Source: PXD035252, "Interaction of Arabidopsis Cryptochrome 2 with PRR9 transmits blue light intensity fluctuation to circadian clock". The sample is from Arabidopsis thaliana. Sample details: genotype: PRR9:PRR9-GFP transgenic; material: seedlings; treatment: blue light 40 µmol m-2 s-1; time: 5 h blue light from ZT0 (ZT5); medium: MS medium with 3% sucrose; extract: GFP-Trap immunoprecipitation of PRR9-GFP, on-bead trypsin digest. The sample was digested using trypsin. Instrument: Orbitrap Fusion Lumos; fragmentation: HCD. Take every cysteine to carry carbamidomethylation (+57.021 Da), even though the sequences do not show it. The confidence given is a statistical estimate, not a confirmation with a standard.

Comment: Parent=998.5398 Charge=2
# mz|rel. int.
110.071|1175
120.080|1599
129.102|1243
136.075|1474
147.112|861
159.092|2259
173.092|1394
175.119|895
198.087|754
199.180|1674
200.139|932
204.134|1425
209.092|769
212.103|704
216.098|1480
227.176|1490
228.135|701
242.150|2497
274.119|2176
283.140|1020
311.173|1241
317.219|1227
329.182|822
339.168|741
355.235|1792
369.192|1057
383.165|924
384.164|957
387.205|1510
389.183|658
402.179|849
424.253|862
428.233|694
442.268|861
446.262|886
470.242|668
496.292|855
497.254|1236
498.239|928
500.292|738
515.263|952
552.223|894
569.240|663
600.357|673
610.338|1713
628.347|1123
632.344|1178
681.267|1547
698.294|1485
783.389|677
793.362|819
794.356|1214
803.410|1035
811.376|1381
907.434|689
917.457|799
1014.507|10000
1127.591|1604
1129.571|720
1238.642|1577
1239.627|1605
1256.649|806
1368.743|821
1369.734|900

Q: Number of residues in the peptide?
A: Length: 17 residues.

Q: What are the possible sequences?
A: ILQSWIQLPNGNWELGK, probability 0.99

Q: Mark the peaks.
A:
* 1014.507 = y9
* 159.092 = imm W
* 355.235 = b3
* 610.338 = b5-H2O
* 199.180 = a2
* 1127.591 = y10
* 387.205 = int SWI
* 227.176 = b2
* 698.294 = int PNGNWE
* 204.134 = y2
* 129.102 = y1-H2O
* 311.173 = int LQS-H2O
* 317.219 = y3
* 632.344 = y5
* 628.347 = b5
* 369.192 = int SWI-H2O
* 803.410 = y7
* 515.263 = int LQSW
* 1369.734 = y12 13C
* 446.262 = y4
* 424.253 = b4-H2O
* 147.112 = y1
* 442.268 = b4
* 402.179 = int QSW
* 329.182 = int LQS
* 1368.743 = y12
* 917.457 = y8
* 428.233 = int WIQ
* 600.357 = a5

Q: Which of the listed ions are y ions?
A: y1, y2, y3, y4, y5, y7, y8, y9, y10 and y12.

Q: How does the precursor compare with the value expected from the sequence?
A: A theoretical m/z of 998.5362 puts the error at +3.6 ppm.